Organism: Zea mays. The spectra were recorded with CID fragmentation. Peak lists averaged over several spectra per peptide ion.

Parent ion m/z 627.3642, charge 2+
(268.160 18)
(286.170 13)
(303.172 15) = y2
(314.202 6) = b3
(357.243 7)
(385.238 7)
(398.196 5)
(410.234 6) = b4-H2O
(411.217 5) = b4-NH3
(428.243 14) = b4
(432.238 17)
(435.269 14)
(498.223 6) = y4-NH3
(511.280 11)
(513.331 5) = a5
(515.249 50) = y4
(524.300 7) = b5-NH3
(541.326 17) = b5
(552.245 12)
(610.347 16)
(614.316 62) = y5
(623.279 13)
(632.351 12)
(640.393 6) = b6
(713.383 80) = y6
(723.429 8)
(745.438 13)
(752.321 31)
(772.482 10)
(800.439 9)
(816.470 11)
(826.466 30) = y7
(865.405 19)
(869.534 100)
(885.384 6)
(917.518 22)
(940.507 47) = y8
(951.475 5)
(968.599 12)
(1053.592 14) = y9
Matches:
* SIINLVVPDQR [99%]
Theoretical neutral mass: 1252.7139 Da
Matched intensity: 49%
Bond coverage: 7 of 10
Protein's organism: Zea mays
Stretches of unproven order: S1-I2, P8-D9, Q10-R11